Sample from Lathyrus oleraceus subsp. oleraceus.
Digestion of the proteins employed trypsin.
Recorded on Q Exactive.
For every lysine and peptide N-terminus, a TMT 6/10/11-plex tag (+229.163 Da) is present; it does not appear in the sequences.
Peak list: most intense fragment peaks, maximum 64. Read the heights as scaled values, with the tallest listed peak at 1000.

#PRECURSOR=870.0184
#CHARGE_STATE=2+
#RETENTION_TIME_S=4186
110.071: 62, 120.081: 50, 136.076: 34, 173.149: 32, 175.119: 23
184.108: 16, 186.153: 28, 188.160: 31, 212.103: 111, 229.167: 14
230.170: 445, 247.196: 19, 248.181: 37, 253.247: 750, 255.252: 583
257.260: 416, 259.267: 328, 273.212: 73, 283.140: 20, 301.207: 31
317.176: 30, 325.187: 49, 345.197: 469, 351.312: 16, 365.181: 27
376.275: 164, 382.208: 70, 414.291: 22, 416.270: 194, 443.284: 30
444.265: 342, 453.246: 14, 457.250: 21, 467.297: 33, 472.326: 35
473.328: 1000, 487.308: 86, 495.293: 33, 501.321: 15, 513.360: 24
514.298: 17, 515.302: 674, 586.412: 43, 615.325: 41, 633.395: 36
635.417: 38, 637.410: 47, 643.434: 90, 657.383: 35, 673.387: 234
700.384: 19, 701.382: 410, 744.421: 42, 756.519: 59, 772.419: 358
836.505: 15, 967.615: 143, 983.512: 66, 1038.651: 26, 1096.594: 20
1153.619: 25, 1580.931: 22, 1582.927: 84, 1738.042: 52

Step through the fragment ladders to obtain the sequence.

The precursor has m/z 870.0184 and charge 2+, which gives a neutral mass of 1738.022 Da.

The y ladder begins at 19.018 (water plus a proton) and is read from the C-terminus:
y1 376.275: +357.257 = K(+229.16)
y2 473.328: +97.053 = P
y3 586.412: +113.084 = L/I
y4 643.434: +57.022 = G
y5 756.519: +113.085 = L/I
y7 967.615: +211.096 = perhaps N + P (order unknown)
y8 1038.651: +71.036 = A
Step from the final y ion to the whole peptide (MH+): 700.38 = a gap that this step does not resolve

b ions in order from the N-terminus, measured from a proton (1.007):
b1 345.197: +344.190 = D with the terminal +229.16
b2 444.265: +99.068 = V
b3 515.302: +71.037 = A
b4 701.382: +186.080 = W
b5 772.419: +71.037 = A
b7 983.512: +211.093 = perhaps N + P (order unknown)
b8 1096.594: +113.082 = L/I
b9 1153.619: +57.025 = G
From: last b ion; to: whole peptide (MH+ - H2O); difference: 567.40 = a gap that this step does not resolve

Together the steps give DVAWA<211.093>LGLPK, with each open stretch written as its mass. Read L as L or I.

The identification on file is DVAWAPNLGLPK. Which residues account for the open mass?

211.093: PN, 211.096 by calculation
Total: 1738.018 Da calculated, 1738.022 Da from the precursor.

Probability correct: 99%
Fragment ions: 376.275 [y1]; 473.328 [y2]; 586.412 [y3]; 643.434 [y4]; 756.519 [y5]; 967.615 [y7]; 1038.651 [y8]; 345.197 [b1]; 444.265 [b2]; 515.302 [b3]; 701.382 [b4]; 772.419 [b5]; 983.512 [b7]; 1096.594 [b8]; 1153.619 [b9]; 416.270 [a2]; 487.308 [a3]; 673.387 [a4]; 744.421 [a5]; 184.108 [int. PN-CO]; 212.103 [int. PN]; 283.140 [int. APN]; 325.187 [int. PNL]; 382.208 [int. PNLG]; 495.293 [int. PNLGL]; 230.170 [whole tag]